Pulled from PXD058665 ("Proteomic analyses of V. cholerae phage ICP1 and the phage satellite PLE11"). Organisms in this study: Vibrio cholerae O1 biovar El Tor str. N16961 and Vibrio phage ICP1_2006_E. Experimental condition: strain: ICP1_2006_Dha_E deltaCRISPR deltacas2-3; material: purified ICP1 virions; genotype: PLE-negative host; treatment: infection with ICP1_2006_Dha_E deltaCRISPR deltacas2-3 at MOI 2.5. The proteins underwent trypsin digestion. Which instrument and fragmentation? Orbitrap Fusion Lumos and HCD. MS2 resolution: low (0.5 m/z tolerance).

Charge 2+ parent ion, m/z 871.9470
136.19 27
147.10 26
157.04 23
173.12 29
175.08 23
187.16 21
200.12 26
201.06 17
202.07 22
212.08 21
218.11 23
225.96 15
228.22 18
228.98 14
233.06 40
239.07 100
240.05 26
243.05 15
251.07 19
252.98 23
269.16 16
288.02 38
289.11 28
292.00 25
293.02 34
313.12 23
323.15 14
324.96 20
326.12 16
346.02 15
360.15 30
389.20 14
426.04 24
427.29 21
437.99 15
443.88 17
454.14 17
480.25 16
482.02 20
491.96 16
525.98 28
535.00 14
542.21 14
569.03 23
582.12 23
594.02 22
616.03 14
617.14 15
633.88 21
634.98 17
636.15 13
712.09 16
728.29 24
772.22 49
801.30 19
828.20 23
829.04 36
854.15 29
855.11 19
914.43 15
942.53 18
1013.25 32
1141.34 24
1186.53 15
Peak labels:
- y1 +K, 147.10
- y2 +A, 218.11
- y4 +AA, 360.15
- y9, 914.43
- b7, 829.04
- b8 +I, 942.53
- b9 +A, 1013.25
- b10 +Q, 1141.34
- y2-H2O, 200.12
- b2-H2O, 243.05
- a2, 233.06
- y8 or a7, 801.30
Candidates:
1. FLSDDHNIAQIEAAAK, probability 60%
Precursor neutral mass: 1741.879 Da